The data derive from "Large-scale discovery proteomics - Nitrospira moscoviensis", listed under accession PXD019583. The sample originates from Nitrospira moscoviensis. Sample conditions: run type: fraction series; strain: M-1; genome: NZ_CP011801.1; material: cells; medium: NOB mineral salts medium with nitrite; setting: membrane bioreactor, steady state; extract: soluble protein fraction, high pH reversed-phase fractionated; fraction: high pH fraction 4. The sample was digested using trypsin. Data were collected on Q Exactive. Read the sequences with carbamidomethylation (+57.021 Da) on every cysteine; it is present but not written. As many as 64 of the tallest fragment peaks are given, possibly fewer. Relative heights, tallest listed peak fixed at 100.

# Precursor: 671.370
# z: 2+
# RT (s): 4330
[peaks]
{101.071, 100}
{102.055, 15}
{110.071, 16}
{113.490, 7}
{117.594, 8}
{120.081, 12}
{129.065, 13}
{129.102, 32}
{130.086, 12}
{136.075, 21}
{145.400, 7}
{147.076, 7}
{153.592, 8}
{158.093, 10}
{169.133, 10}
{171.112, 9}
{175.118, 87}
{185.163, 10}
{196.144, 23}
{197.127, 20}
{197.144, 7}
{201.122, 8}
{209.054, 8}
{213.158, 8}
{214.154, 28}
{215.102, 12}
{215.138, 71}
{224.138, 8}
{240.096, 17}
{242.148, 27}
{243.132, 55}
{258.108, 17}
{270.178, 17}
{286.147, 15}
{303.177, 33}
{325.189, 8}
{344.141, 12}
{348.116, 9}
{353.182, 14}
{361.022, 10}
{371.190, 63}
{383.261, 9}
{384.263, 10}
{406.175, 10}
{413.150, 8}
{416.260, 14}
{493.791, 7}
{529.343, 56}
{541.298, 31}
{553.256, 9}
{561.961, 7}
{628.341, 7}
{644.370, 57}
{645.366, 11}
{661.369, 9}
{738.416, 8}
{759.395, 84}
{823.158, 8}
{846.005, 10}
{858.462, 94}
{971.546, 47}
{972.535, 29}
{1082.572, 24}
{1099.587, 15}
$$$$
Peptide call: LEQLVDDLIQR
Posterior probability: 99%
Formula: C58H100N16O20; Calculated mass: 1340.7300 Da; Bond coverage: 9 of 10; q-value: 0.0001; Measured neutral mass: 1340.725 Da; Stretches of unproven order: L1-E2
Fragment annotation: Imm-Q 101.071, y7 858.462, y1 175.118, y6 759.395, a2 215.138, b3 371.190, y5 644.370, y4 529.343, b2 243.132, y8 971.546, y2 303.177, y9-18^2 541.298, internal-QL-28 214.154, internal-QL 242.148, y9-17 1082.572, internal-EQ 258.108, internal-EQ-18 240.096, Imm-E 102.055, y2-17 286.147, b3-18 353.182, y3 416.260, internal-VD 215.102, internal-DDL 344.141, internal-LV-28 185.163, y1-17 158.093, internal-LV 213.158